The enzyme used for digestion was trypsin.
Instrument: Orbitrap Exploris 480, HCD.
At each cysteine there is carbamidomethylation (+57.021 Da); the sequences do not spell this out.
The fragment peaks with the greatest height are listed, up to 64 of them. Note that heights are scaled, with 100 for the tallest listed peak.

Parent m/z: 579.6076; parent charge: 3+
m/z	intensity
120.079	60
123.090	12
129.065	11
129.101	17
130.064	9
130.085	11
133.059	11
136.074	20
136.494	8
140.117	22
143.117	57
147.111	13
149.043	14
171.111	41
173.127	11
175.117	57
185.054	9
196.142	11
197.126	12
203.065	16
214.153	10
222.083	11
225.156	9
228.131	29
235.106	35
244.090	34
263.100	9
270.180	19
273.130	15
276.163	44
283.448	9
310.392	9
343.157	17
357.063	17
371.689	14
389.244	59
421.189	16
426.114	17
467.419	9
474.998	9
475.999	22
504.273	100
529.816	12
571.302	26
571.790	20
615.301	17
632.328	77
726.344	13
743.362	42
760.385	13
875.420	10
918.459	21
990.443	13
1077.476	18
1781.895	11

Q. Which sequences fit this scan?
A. GLVQDFSDDQQDITR (confidence 99%)

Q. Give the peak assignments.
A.
m/z 120.08: F immonium
m/z 143.12: a2
m/z 171.11: b2
m/z 175.12: y1
m/z 185.05: internal-SD-H2O
m/z 203.07: internal-SD
m/z 228.13: internal-VQ
m/z 235.11: internal-FS
m/z 244.09: internal-QD
m/z 263.10: internal-DF
m/z 270.18: b3
m/z 276.16: y2
m/z 343.16: internal-VQD
m/z 371.69: y6-H2O++
m/z 389.24: y3
m/z 504.27: y4
m/z 615.30: y5-NH3
m/z 632.33: y5
m/z 743.36: y6-NH3
m/z 760.39: y6
m/z 875.42: y7
m/z 990.44: y8
m/z 1077.48: y9

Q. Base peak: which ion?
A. The identity of the m/z 504.273 peak is y4: the last 4 residues (DITR), charge 1+.